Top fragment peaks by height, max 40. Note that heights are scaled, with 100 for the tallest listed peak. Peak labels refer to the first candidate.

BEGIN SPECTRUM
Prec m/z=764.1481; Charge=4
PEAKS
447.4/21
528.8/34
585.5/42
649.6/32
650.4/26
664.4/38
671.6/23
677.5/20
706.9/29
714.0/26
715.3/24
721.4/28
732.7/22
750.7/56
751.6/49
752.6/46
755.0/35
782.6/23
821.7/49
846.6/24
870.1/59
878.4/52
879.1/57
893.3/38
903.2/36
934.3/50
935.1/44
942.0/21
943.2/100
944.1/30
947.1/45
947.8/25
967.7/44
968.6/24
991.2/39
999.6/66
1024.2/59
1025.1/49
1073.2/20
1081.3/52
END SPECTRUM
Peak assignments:
| m/z | ion |
|---|---|
| 447.4 | b9++ |
| 528.8 | b10++ |
| 585.5 | b11++ |
| 706.9 | b13++ |
| 714.0 | y13++ |
| 721.4 | y19+++ |
| 750.7 | b14++ |
| 821.7 | y15++ |
| 878.4 | y16++ |
| 893.3 | b9 |
| 943.2 | y17++ |
| 999.6 | y18++ or y27+++ |
| 1081.3 | y19++ |
Matches:
  GHGDPNAMLYLENSQVPTALKETEVLVK (0.90)
Mods: none
Matched intensity: 38%
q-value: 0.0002
Observed mass: 3052.563 Da

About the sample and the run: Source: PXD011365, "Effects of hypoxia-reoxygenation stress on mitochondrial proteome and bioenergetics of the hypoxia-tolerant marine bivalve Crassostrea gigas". Species: Magallana gigas. Sample details: material: gill mitochondria; extract: phosphoprotein-enriched mitochondrial proteins. Protease for the digest: trypsin. Fragment m/z values are accurate only to about 0.5.